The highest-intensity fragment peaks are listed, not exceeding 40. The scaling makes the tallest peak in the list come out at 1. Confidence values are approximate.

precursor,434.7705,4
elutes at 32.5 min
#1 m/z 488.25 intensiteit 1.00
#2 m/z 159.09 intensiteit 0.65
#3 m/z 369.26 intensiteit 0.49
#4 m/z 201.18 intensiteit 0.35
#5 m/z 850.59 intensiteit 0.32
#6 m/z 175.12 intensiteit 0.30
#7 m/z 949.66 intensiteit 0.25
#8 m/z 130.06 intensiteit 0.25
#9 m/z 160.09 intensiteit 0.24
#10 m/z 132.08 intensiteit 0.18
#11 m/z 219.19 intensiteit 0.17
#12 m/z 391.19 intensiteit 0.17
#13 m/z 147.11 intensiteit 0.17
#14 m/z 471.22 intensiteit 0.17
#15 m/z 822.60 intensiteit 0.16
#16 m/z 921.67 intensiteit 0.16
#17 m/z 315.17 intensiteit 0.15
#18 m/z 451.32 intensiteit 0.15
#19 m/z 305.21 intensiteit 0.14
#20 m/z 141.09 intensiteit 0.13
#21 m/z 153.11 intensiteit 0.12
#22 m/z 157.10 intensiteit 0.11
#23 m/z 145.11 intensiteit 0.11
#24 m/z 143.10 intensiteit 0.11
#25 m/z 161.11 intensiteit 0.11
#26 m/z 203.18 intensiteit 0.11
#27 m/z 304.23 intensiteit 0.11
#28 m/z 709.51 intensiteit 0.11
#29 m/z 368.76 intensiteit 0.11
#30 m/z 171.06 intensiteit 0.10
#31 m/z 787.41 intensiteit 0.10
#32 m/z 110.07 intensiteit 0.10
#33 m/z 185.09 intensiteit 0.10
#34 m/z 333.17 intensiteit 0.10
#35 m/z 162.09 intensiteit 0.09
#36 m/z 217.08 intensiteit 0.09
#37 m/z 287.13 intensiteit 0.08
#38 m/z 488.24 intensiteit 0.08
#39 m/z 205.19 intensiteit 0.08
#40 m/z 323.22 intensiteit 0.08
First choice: (itraq8)-K(itraq8)LVWIPSER [99%]
Mods: an iTRAQ 8-plex tag on the N-terminus and an iTRAQ 8-plex tag on K1
Precursor mass error: -4.4 ppm
Intensity explained: 56%
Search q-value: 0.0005
Protein's organism: Mus musculus
Order not shown by the fragments: W4-I5, S7-E8
Fragment matches:
175.12: y1
391.19: y3
488.25: y4
787.41: y6
369.26: b1 2+
850.59: b2
949.66: b3
287.13: y2-NH3
471.22: y4-NH3
709.51: a1
822.60: a2
921.67: a3
157.10: internal PS-CO
185.09: internal PS
217.08: internal SE
159.09: W immonium

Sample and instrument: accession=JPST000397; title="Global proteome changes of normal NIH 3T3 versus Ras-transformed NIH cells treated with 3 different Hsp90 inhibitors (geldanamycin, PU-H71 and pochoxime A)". Taxon: Mus musculus. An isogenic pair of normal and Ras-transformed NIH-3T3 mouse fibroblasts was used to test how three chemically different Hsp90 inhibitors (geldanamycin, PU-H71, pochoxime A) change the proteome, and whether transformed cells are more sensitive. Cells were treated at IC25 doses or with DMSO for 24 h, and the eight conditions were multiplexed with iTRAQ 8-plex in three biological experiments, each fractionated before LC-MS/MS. Sample details: material: cultured fibroblast cells; time: 24 h treatment; medium: DMEM with 10% fetal bovine serum; mixed in run: normal NIH-3T3 and Ras-transformed NIH-3T3 cells treated with vehicle (DMSO), geldanamycin, PU-H71 or pochoxime A. Digestion: trypsin. MS instrument: TripleTOF 5600.